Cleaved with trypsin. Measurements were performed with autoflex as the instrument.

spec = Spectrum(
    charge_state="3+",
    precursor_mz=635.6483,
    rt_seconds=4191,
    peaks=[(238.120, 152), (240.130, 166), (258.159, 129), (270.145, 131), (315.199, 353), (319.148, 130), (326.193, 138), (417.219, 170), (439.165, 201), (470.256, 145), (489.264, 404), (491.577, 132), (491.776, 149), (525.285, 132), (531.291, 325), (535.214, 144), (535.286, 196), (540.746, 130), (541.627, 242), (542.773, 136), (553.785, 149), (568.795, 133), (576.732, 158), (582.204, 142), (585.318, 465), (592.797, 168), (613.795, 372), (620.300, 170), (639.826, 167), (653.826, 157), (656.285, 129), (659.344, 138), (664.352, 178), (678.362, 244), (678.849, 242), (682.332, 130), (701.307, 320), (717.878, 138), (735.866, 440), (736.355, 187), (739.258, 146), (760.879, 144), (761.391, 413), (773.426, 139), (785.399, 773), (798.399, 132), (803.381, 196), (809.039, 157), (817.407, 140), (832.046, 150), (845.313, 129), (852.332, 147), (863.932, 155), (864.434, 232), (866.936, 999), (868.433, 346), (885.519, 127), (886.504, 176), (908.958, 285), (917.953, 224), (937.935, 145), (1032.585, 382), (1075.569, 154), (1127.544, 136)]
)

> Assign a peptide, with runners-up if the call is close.
ATYVDWHFLLESQAPK, probability 99%

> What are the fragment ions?
y3 315.199, b4-H2O 417.219, y10²⁺ 585.318, y6 659.344, y11²⁺ 678.362, y12²⁺ 735.866, y13²⁺ 785.399, y14²⁺ 866.936, y8 885.519, y15-NH3²⁺ 908.958, y9 1032.585

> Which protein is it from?
Amine oxidase [copper-containing] 3 (AOC3, Q16853), residues 408 to 423.